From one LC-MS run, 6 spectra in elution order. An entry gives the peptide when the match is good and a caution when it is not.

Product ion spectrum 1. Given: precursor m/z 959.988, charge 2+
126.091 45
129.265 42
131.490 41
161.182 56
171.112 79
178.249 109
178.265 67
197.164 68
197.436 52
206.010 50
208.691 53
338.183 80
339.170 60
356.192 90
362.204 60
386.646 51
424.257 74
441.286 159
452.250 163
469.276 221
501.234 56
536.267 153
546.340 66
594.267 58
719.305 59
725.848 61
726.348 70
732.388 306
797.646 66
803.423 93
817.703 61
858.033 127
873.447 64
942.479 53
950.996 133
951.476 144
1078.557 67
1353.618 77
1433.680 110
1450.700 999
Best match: (+42.01)-KNALPSSTSTSAPVSSTNK
Match confidence: uncertain, 40%
Not ruled out: another sequence or form (uncertain, 60%)
Peak assignments: {"362.204": "y3+", "536.267": "y5+", "732.388": "y7+", "803.423": "y8+", "1450.700": "y15+", "725.848": "y15++", "171.112": "b1+", "356.192": "b3+", "469.276": "b4+", "1433.680": "y15-NH3+", "338.183": "b3-H2O+", "339.170": "b3-NH3+", "452.250": "b4-NH3+", "951.476": "prec-NH3++", "726.348": "y15++ isotope"}

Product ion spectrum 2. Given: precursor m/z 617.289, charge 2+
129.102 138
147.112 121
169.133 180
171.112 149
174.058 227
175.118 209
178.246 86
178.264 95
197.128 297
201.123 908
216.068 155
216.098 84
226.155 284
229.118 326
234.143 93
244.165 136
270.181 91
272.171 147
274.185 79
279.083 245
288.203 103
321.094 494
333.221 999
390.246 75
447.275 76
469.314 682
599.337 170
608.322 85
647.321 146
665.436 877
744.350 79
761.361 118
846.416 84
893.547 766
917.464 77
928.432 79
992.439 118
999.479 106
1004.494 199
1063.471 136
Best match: VAAGC[+71.0371]NPM[+15.9949]DLR
Match confidence: probable, 90%
Peak assignments: {"175.118": "y1+", "288.203": "y2+", "647.321": "y5+", "761.361": "y6+", "992.439": "y8+", "1063.471": "y9+", "171.112": "b2+", "928.432": "y8-CH4SO+"}

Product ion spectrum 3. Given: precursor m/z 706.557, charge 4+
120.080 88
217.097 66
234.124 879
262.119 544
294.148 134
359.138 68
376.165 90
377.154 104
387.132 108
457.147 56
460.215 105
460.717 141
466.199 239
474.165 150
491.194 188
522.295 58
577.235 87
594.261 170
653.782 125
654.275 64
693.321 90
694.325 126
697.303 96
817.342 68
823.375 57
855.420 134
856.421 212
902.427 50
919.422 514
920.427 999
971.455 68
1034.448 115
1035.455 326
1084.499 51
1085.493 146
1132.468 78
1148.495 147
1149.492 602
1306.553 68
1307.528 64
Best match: EEKESDDKPEIEDVGSDEEEEEKK picked at isotope +1
Match confidence: uncertain, 60%
Not ruled out: another sequence or form (uncertain, 40%)
Peak assignments: {"920.427": "y7+", "460.717": "y7++", "1035.455": "y8+", "697.303": "y12++", "594.261": "b10++"}

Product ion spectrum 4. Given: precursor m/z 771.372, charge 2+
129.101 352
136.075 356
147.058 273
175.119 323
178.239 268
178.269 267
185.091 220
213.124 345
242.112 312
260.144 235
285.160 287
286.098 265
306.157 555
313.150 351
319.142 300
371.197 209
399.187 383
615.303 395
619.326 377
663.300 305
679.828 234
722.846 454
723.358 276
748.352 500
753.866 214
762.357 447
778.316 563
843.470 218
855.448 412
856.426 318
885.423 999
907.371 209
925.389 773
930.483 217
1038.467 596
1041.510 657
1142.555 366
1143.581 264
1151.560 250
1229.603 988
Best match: PSGASTGVHEALEMR
Match confidence: secure, 99%
Cleavages seen: 11 of 14
Residues whose order the peaks leave open: G7-V8, A11-E13
Peak assignments: {"175.119": "y1+", "306.157": "y2+", "619.326": "y5+", "748.352": "y6+", "885.423": "y7+", "1041.510": "y9+", "1142.555": "y10+", "1229.603": "y11+", "615.303": "y11++", "722.846": "y14++", "185.091": "b2+", "242.112": "b3+", "313.150": "b4+", "762.357": "prec-H2O++"}

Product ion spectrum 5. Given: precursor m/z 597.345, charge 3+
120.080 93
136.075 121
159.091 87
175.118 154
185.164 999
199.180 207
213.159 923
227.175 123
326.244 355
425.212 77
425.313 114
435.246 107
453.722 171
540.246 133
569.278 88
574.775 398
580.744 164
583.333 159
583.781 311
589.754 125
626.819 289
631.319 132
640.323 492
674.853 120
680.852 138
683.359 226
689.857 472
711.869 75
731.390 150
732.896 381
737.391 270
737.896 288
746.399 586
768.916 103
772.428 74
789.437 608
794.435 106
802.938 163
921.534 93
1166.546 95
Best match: LVLVGDGGTGKTTFVK(+42.01)R
Match confidence: outside chance, 15%
Not ruled out: LVLVGDGGTGK(+42.01)TTFVKR (outside chance, 15%); another sequence or form (favoured, 70%)
These differ only in where the modification sits.
Peak assignments for the leading candidate: {"175.118": "y1+", "683.359": "y13++", "732.896": "y14++", "789.437": "y15++", "213.159": "b2+", "326.244": "b3+", "425.313": "b4+", "674.853": "y13-NH3++", "794.435": "b9-H2O+", "185.164": "a2+", "120.080": "immonium F"}

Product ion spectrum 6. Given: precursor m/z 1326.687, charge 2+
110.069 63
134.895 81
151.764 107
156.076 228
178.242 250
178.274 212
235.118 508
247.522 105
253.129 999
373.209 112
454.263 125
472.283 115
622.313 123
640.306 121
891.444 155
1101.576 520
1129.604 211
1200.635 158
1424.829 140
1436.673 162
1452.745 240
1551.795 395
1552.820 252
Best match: TTGIVLDSGDGVTHVVPIYAGFSLPH
Match confidence: probable, 90%
Cleavages seen: 7 of 25
Residues whose order the peaks leave open: T1-I4, L6-V15, P17-I18, Y19-L24
Peak assignments: {"156.076": "y1+", "253.129": "y2+", "891.444": "y8+", "1101.576": "y10+", "1200.635": "y11+", "373.209": "b4+", "472.283": "b5+", "1452.745": "b15+", "1551.795": "b16+", "235.118": "y2-H2O+", "454.263": "b5-H2O+", "110.069": "immonium H"}

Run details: Conditions of this sample: organism: Saccharomyces cerevisiae. Proteolytic enzyme: trypsin. The spectra were recorded with HCD fragmentation.